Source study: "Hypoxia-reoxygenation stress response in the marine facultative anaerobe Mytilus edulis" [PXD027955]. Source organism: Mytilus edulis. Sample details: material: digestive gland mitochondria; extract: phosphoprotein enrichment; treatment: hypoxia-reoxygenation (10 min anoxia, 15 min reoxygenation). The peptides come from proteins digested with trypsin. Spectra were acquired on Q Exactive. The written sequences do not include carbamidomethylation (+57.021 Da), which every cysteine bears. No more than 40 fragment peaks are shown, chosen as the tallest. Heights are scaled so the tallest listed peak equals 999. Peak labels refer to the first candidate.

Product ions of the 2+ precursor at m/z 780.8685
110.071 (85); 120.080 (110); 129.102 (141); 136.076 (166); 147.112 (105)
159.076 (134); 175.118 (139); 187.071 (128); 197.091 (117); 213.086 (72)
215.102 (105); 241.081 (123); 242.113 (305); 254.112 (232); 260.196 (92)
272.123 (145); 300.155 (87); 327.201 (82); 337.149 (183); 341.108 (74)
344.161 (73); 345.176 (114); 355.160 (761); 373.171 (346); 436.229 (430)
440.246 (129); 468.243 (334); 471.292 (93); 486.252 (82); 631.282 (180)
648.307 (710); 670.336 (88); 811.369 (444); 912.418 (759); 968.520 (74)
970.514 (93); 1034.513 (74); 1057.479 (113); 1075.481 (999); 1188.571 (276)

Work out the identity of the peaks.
{"y1 +R": 175.12, "y3 +NF": 436.23, "y5 +PD": 648.31, "y6 +Y": 811.37, "y7 +T": 912.42, "y8 +Y": 1075.48, "y9 +L": 1188.57, "b2 +[+42.0106]-AT": 215.10, "b3 +G": 272.12, "b4 +T": 373.17, "b5 +L": 486.25, "y5-NH3": 631.28, "y8-H2O": 1057.48, "b2-H2O": 197.09, "b3-H2O": 254.11, "b4-H2O": 355.16, "b5-H2O": 468.24, "a4": 345.18, "TG internal": 159.08, "PD internal": 213.09, "immonium F": 120.08, "immonium Y": 136.08}

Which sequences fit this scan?
[+42.0106]-ATGTLYTYPDNFR
Assignment confidence: near certain, 99%
Other contenders: nothing close

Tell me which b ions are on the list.
b2, b3, b4 and b5.

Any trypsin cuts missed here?
Missed sites: 0.

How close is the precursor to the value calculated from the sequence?
The computed m/z is 780.8701; the error is therefore -2.0 ppm.

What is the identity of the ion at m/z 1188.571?
Assignment for m/z 1188.571: y9, i.e. the last 9 residues (LYTYPDNFR), charge 1+.